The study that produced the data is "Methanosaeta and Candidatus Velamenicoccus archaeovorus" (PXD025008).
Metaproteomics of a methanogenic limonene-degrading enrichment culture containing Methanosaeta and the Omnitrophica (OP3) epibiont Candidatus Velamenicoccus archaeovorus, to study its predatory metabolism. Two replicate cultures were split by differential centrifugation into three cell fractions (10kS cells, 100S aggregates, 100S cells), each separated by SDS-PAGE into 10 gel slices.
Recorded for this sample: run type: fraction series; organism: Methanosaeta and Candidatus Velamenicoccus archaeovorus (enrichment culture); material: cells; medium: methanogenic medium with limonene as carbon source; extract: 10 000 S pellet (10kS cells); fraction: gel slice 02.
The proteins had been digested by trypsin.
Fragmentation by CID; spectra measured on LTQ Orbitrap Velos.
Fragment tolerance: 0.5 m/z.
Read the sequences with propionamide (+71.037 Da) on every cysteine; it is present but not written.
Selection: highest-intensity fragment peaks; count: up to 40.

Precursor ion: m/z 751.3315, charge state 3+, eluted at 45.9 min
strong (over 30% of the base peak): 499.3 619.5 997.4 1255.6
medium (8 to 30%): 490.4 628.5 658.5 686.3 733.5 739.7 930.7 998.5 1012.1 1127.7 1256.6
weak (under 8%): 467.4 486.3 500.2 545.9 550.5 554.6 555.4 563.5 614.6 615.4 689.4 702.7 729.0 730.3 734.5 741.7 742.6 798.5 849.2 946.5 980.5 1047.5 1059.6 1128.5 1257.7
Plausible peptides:
1. GATYYTHWFQPM[+15.9949]TGM[+15.9949]TAEK, 0.90
Mods: oxidation on M12 and oxidation on M15
Intensity explained: 64%
Bond coverage: 6 of 18
Stretches of unproven order: G1-T3, H7-F9, P11-K19
Peak annotations:
997.4 y9
499.3 y9^2
563.5 y10^2
798.5 y13^2
849.2 y14^2
930.7 y15^2
1012.1 y16^2
1127.7 b9
1255.6 b10
628.5 b10^2
490.4 y9-H2O^2
619.5 b10-H2O^2
998.5 y9 isotope
1128.5 b9 isotope
1256.6 b10 isotope